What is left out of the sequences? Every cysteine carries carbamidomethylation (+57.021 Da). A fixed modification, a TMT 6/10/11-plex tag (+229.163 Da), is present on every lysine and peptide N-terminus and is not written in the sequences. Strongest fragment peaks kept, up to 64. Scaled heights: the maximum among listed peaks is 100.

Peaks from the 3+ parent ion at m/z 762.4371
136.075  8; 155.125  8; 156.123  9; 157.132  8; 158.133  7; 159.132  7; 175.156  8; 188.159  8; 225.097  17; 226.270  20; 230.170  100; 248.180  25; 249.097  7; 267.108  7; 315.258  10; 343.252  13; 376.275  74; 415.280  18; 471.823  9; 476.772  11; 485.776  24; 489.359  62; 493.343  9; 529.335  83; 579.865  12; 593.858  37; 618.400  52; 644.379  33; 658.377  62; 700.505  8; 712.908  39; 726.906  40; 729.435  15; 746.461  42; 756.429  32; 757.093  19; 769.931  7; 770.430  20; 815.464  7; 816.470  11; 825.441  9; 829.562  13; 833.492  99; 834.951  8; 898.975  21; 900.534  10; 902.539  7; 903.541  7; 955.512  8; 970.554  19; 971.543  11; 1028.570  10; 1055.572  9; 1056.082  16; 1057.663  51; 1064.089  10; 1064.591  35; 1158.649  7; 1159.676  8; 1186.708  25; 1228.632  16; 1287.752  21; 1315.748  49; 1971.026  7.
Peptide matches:
  LKELDEEHSQELK [very strong]
PTMs: only the fixed ones
Formula: C92[13C]12H172N21[15N]3O32
Monoisotopic mass: 2284.2883 Da
Precursor error: +0.5 ppm
Bonds covered: 12 of 12
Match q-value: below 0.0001
Protein: STE20-like serine/threonine-protein kinase (SLK, Q9H2G2)
Location: 1164-1176
Stretches of unproven order: none
Peak annotations: 230.170 intact tag | 833.492 y_5 | 529.335 b_5++ | 376.275 y_1 | 658.377 b_7++ | 489.359 y_2 | 618.400 y_3 | 1057.663 b_5 | 1315.748 b_7 | 746.461 y_4 | 726.906 b_8++ | 593.858 b_6++ | 756.429 precursor-H2O+++ | 1186.708 b_6 | 485.776 y_6++ | 898.975 b_11++ | 1287.752 a_7 | 770.430 b_9++ | 970.554 y_6 | 415.280 b_3++ | 225.097 HS internal | 1228.632 y_8 | 729.435 y_4-NH3 | 343.252 b_1 | 829.562 b_3 | 816.470 y_5-NH3 | 476.772 y_6-H2O++ | 315.258 a_1 | 471.823 b_4++ | 825.441 b_10-H2O++ | 955.512 b_12++ | 700.505 b_2 | 267.108 EH internal | 249.097 EH-H2O internal

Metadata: Species: Homo sapiens. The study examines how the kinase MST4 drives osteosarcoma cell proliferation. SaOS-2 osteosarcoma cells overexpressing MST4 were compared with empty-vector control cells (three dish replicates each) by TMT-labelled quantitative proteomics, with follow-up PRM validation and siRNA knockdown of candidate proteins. Sample conditions: strain: SaOS-2; material: osteosarcoma cells; tmt mix: MST4 overexpression and empty vector control, three replicates each. Digest: trypsin. The instrument in this experiment was Orbitrap Fusion; ions were fragmented by HCD.